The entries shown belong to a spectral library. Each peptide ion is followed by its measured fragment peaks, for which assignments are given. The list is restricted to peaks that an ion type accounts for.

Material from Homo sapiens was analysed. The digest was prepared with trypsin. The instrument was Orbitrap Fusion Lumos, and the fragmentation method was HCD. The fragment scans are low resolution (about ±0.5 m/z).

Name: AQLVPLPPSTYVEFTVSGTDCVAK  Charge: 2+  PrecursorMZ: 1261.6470
129.0/4 [y(1)-H2O] 136.0/3 [imm. Y] 183.1/6 [b(2)-NH3] 200.1/45 [b(2)] 218.2/3 [y(2)] 313.1/49 [b(3)]
384.2/5 [a(4)] 412.3/12 [b(4)] 622.4/3 [b(6)] 693.3/2 [y(7)] 780.4/5 [y(8)] 781.5/3 [y(8) M+1]
879.4/6 [y(9)] 951.2/100 [y(18)++] 980.5/6 [y(10)] 981.5/3 [y(10) M+1] 1004.5/4 [b(10)] 1256.6/3 [y(12)]
1355.6/3 [y(13)] 1900.9/2 [y(18)]
Certainty: 99%